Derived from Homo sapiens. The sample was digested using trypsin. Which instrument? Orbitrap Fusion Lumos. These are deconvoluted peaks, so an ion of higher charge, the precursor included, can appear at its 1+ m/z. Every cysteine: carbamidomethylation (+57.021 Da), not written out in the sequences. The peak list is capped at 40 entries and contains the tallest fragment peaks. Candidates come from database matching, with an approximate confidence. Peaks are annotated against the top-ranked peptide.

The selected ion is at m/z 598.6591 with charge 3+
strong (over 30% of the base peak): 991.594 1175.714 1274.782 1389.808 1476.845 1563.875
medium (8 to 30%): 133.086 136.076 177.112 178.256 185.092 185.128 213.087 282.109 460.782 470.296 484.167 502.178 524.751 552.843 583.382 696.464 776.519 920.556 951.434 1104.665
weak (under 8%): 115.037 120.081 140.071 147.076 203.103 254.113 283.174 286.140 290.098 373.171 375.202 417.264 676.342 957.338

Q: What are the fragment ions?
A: y(1) = 185.128, y(4) = 470.296, y(5) = 583.382, y(6) = 696.464, y(7)²⁺ = 417.264, y(8) = 920.556, y(8)²⁺ = 460.782, y(9) = 991.594, y(10)²⁺ = 552.843, y(11) = 1175.714, y(12) = 1274.782, y(13) = 1389.808, y(14) = 1476.845, y(15) = 1563.875, b(2)-H2O = 213.087, b(5)-H2O = 502.178, a(2) = 203.103, internal DVA = 286.140, internal SSD = 290.098, internal SDVA = 373.171

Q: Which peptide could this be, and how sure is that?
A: ETSSDVALASHILTALR(+10)
Posterior probability: 99%

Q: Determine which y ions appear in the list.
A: y1, y4, y5, y6, y7, y8, y9, y10, y11, y12, y13, y14 and y15.

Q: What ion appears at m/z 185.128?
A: The ion observed at m/z 185.128 is y(1). It represents the last residue (R), charge 1+.